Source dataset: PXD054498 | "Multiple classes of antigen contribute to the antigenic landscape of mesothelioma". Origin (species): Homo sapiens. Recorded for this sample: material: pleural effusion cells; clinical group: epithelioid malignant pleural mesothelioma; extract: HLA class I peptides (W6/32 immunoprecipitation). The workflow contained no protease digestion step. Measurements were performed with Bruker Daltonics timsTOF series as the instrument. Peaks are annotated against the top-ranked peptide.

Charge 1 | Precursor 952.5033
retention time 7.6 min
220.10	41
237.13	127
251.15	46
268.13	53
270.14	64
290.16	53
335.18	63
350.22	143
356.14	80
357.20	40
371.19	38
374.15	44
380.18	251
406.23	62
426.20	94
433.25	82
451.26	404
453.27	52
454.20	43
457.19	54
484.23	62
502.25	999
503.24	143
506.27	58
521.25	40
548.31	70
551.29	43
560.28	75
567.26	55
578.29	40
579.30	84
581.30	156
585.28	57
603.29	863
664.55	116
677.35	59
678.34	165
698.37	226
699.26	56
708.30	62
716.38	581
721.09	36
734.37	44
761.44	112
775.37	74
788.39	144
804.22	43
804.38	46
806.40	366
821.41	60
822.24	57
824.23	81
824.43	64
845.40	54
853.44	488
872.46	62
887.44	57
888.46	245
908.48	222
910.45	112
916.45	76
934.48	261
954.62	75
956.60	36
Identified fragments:
| m/z | ion |
|---|---|
| 502.25 | y4+ |
| 603.29 | y5+ |
| 716.38 | y6+ |
| 853.44 | y7+ |
| 237.13 | b2+ |
| 350.22 | b3+ |
| 451.26 | b4+ |
| 548.31 | b5+ |
| 677.35 | b6+ |
| 806.40 | b7+ |
| 484.23 | y4-H2O+ |
| 585.28 | y5-H2O+ |
| 698.37 | y6-H2O+ |
| 433.25 | b4-H2O+ |
| 788.39 | b7-H2O+ |
| 934.48 | prec-H2O+ |
| 251.15 | HL internal |
| 356.14 | PEE internal |
| 457.19 | TPEE internal |
| 503.24 | y4+ M+1 |
Ranked matches: {"VHLTPEEK": "very high"}
Modified residues: none | Chemical formula: C42H69N11O14 | Calculated monoisotopic mass: 951.5025 Da | Explained intensity: 61% | Bond coverage: 7 of 7 | Residues whose order the peaks leave open: none